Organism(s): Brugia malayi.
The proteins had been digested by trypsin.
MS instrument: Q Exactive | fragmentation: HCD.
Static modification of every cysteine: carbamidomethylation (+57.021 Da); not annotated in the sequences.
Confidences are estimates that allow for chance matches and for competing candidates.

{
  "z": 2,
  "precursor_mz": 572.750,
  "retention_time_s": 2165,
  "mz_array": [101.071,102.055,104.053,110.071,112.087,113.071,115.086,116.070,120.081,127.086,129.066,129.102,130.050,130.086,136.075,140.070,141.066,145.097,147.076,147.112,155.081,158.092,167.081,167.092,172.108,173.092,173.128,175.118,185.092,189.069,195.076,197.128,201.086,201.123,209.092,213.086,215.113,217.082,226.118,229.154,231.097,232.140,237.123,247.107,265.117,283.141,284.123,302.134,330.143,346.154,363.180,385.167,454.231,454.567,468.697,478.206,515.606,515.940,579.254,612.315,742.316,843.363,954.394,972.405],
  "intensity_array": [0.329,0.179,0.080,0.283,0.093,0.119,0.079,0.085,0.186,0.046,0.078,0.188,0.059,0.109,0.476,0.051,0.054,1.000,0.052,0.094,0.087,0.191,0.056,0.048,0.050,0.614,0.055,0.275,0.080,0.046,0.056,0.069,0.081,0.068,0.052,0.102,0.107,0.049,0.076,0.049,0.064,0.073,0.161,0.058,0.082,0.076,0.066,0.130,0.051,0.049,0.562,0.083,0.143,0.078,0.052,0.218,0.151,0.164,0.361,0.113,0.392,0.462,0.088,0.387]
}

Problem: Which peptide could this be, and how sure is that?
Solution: TAETYTDMGR (confidence 0.99)

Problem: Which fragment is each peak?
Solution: {"Imm-E": 102.06, "Imm-M": 104.05, "Imm-R-NH3": 112.09, "Imm-Y": 136.08, "a2": 145.10, "b2-H2O": 155.08, "y1-NH3": 158.09, "b2": 173.09, "y1": 175.12, "internal-MG": 189.07, "internal-AE": 201.09, "internal-ET-H2O": 213.09, "y2-NH3": 215.11, "internal-TD": 217.08, "internal-ET": 231.10, "y2": 232.14, "internal-TY-CO": 237.12, "internal-TY-H2O": 247.11, "internal-TY": 265.12, "b3-H2O": 284.12, "b3": 302.13, "y3-NH3": 346.15, "y3": 363.18, "b4-H2O": 385.17, "y4": 478.21, "y5": 579.25, "y6": 742.32, "y7": 843.36, "y8-H2O": 954.39, "y8": 972.41}

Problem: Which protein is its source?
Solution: BMA-SNAP-1, isoform f (Bma-snap-1, A0A1P6BWA9), residues 105 to 114.

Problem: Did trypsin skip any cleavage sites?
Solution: Missed sites: 0.

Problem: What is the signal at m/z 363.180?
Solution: The peak at m/z 363.180 is the ion y3, which here means the last 3 residues (MGR), charge 1+.

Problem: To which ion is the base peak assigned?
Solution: The ion observed at m/z 145.097 is a2. It represents the first 2 residues (TA), charge 1+, minus CO.